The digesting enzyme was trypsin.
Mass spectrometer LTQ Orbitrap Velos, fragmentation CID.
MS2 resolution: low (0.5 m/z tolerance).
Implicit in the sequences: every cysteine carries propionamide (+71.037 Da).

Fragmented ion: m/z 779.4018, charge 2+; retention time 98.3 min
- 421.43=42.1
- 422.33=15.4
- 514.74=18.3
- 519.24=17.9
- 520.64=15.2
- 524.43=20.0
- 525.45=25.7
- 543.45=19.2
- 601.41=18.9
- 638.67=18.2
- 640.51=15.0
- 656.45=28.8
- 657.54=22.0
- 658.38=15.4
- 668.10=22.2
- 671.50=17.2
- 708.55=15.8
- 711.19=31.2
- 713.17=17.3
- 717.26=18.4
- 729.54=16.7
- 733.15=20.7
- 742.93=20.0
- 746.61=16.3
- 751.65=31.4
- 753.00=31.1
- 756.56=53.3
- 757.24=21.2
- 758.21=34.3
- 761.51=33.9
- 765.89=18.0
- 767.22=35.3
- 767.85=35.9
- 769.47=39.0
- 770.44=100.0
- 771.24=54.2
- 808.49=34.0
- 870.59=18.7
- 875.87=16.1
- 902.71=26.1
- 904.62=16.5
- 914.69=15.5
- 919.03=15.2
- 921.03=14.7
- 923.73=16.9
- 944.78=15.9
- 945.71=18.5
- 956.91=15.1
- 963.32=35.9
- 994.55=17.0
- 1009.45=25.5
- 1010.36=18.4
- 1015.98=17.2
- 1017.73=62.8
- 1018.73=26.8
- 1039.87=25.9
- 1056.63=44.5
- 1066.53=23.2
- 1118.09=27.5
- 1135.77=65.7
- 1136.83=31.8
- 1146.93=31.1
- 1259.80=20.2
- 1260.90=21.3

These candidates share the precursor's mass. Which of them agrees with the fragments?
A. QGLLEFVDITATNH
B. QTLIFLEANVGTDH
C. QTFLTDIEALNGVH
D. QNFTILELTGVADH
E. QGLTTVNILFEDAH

The peptide is QGLLEFVDITATNH (A). Matched b and y ions by option: 9 for A, 2 for B, 0 for C, 4 for D and 2 for E.

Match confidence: 98%
Assigned peaks: 524.43 is b5-NH3 | 525.45 is y5-H2O | 543.45 is y5 | 656.45 is y6 | 671.50 is b6-NH3 | 770.44 is precursor-H2O^2 | 870.59 is y8 | 902.71 is b8 | 1017.73 is y9 | 1018.73 is y9+i | 1146.93 is y10 | 1259.80 is y11